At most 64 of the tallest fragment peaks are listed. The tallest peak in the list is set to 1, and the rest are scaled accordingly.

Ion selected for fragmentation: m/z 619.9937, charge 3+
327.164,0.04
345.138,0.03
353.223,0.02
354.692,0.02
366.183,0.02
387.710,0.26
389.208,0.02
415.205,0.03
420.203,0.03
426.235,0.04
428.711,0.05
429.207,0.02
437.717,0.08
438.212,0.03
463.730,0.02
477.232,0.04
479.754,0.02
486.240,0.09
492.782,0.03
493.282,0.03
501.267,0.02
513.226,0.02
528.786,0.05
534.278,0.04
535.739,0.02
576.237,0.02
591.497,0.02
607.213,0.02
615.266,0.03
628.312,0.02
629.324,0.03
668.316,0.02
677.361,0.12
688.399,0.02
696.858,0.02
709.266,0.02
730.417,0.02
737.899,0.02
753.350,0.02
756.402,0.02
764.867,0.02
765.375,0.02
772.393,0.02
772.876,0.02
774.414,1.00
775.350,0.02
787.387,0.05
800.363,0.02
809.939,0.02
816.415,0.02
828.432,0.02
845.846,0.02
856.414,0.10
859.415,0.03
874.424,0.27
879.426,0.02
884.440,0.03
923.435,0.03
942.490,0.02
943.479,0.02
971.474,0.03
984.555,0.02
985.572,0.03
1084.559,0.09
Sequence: GKVTDQTGSPLPGATVMAK
Estimated confidence: 0.90
Modified residues: none | Theoretical neutral mass: 1856.9666 Da | Observed mass: 1856.959 Da | Order not shown by the fragments: G1-D5, T7-G8, G13-K19
Interpreted peaks: y(7) 677.361 | y(8) 774.414 | y(8)++ 387.710 | y(10) 984.555 | y(10)++ 492.782 | b(5) 501.267 | b(6) 629.324 | b(8) 787.387 | b(9) 874.424 | b(9)++ 437.717 | b(10) 971.474 | b(10)++ 486.240 | b(11) 1084.559 | y(8)-H2O 756.402 | b(9)-H2O 856.414 | b(9)-H2O++ 428.711 | b(9)-NH3++ 429.207 | b(10)-H2O++ 477.232 | b(11)-NH3++ 534.278 | b(15)-H2O++ 696.858 | a(10) 943.479 | PGAT internal 327.164 | TDQ internal 345.138 | PGATV internal 426.235 | y(10)++ isotope 493.282

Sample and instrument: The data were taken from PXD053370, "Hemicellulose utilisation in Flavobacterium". The sample was obtained from Flavobacterium sp. F52. The proteins underwent trypsin digestion. Recorded on Orbitrap Fusion.